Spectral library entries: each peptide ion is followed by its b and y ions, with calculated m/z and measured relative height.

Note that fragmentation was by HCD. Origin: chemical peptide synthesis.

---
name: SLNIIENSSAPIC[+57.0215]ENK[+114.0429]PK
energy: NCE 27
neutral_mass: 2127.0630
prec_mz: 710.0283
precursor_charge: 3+
msms:
- [147.113, 3.0, "y1"]
- [201.123, 27.0, "b2"]
- [244.166, 16.0, "y2"]
- [315.166, 44.0, "b3"]
- [428.250, 21.0, "b4"]
- [445.213, 5.0, "y6 2+"]
- [486.303, 5.0, "y3"]
- [501.755, 2.0, "y7 2+"]
- [541.334, 5.0, "b5"]
- [550.282, 62.0, "y8 2+"]
- [585.800, 11.0, "y9 2+"]
- [600.346, 8.0, "y4"]
- [629.316, 2.0, "y10 2+"]
- [670.377, 5.0, "b6"]
- [672.832, 4.0, "y11 2+"]
- [729.389, 13.0, "y5"]
- [729.854, 11.0, "y12 2+"]
- [784.420, 2.0, "b7"]
- [794.375, 18.0, "y13 2+"]
- [850.917, 32.0, "y14 2+"]
- [871.452, 4.0, "b8"]
- [889.420, 37.0, "y6"]
- [907.459, 7.0, "y15 2+"]
- [964.481, 11.0, "y16 2+"]
- [1002.504, 9.0, "y7"]
- [1029.521, 2.0, "b10"]
- [1099.556, 100.0, "y8"]
- [1170.594, 15.0, "y9"]
- [1257.626, 9.0, "y10"]
- [1344.658, 5.0, "y11"]
- [1458.701, 5.0, "y12"]
- [1587.743, 4.0, "y13"]

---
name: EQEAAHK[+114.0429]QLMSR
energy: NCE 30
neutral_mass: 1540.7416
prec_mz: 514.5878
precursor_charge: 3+
msms:
- [175.119, 7.0, "y1"]
- [258.108, 7.0, "b2"]
- [262.151, 11.0, "y2"]
- [393.191, 35.0, "y3"]
- [438.740, 11.0, "y6 2+"]
- [506.276, 31.0, "y4"]
- [507.269, 50.0, "y7 2+"]
- [542.788, 59.0, "y8 2+"]
- [578.306, 77.0, "y9 2+"]
- [634.334, 60.0, "y5"]
- [642.828, 100.0, "y10 2+"]
- [706.857, 4.0, "y11 2+"]
- [876.472, 17.0, "y6"]
- [1013.531, 3.0, "y7"]

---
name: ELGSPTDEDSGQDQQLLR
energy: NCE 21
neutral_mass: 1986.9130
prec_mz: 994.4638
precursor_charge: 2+
msms:
- [175.119, 15.0, "y1"]
- [288.203, 8.0, "y2"]
- [387.187, 7.0, "b4"]
- [401.287, 8.0, "y3"]
- [529.346, 6.0, "y4"]
- [657.404, 6.0, "y5"]
- [772.431, 9.0, "y6"]
- [801.374, 100.0, "y14 2+"]
- [844.890, 14.0, "y15 2+"]
- [873.400, 35.0, "y16 2+"]
- [929.943, 5.0, "y17 2+"]
- [944.384, 4.0, "b9"]
- [957.511, 9.0, "y8"]
- [1031.416, 4.0, "b10"]
- [1044.543, 12.0, "y9"]
- [1159.570, 15.0, "y10"]
- [1288.613, 8.0, "y11"]
- [1403.640, 9.0, "y12"]
- [1504.687, 6.0, "y13"]
- [1601.740, 14.0, "y14"]

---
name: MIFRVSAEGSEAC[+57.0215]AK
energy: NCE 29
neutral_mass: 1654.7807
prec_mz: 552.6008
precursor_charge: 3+
msms:
- [147.113, 6.0, "y1"]
- [245.132, 9.0, "b2"]
- [274.654, 2.0, "b4 2+"]
- [333.150, 1.0, "y6 2+"]
- [367.705, 2.0, "b6 2+"]
- [378.181, 6.0, "y3"]
- [449.218, 13.0, "y4"]
- [496.255, 2.0, "b9 2+"]
- [548.301, 2.0, "b4"]
- [578.260, 10.0, "y5"]
- [632.801, 3.0, "y12 2+"]
- [647.370, 2.0, "b5"]
- [665.292, 8.0, "y6"]
- [706.335, 100.0, "y13 2+"]
- [722.314, 26.0, "y7"]
- [734.402, 5.0, "b6"]
- [762.877, 36.0, "y14 2+"]
- [805.439, 11.0, "b7"]
- [851.356, 6.0, "y8"]
- [922.393, 2.0, "y9"]
- [934.482, 4.0, "b8"]
- [991.503, 10.0, "b9"]

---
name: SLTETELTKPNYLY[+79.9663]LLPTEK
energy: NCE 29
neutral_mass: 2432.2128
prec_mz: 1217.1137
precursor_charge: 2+
msms:
- [276.155, 6.0, "y2"]
- [302.171, 5.0, "b3"]
- [377.203, 4.0, "y3"]
- [474.256, 100.0, "y4"]
- [532.261, 5.0, "b5"]
- [587.340, 15.0, "y5"]
- [661.304, 9.0, "b6"]
- [700.424, 5.0, "y6"]
- [774.388, 8.0, "b7"]
- [867.405, 8.0, "b14 2+"]
- [875.436, 9.0, "b8"]
- [943.454, 7.0, "y7"]
- [1003.531, 5.0, "b9"]
- [1430.697, 23.0, "y11"]